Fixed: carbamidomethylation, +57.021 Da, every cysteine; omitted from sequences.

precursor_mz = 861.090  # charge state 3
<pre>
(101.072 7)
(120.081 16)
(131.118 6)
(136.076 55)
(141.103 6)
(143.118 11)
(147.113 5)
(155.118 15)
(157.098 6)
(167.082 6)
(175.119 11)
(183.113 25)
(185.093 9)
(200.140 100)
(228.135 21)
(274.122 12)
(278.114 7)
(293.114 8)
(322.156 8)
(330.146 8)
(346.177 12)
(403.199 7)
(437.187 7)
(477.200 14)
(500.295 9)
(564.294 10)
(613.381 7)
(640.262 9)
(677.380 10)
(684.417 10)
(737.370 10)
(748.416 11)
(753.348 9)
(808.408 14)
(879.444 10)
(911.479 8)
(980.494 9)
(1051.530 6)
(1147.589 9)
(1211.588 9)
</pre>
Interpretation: NLPSYEYLYNLGDQYALK[+114.0429]M[+15.9949]R
Probability: 90%
PTMs: a diglycine remnant of ubiquitin on K18 and oxidation on M19
Explained intensity: 66%
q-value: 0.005
Protein's organism: Homo sapiens
Precursor neutral mass: 2580.248 Da
Termini: one end was not made by the enzyme
Marked peaks:
a2 200.140
Imm-Y 136.076
b2 228.135
internal PSYE 477.200
y1 175.119
y5 748.416
y3 564.294
y4 677.380
y5-CH4SO 684.417
internal PSYEY 640.262
y3-CH4SO 500.295
internal PSYEYL 753.348
internal PS 185.093
y9-CH4SO 1147.589
y9 1211.588
y6 911.479
y2 322.156
internal YE 293.114
y4-CH4SO 613.381
internal YN 278.114
Imm-Q 101.072
internal PS-H2O 167.082
internal PS-CO 157.098

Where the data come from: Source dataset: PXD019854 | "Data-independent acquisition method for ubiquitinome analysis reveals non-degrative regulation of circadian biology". The sample was taken from Homo sapiens. The sample: strain: U2OS; material: cells; treatment: MG132 (proteasome inhibitor); dose: 10 µM; time: 4 h; medium: DMEM with 10% fetal bovine serum; extract: diGly (K-ε-GG) antibody enrichment; fraction: pool P1. Cleavage enzyme: trypsin. Spectra were recorded on Q Exactive using HCD fragmentation.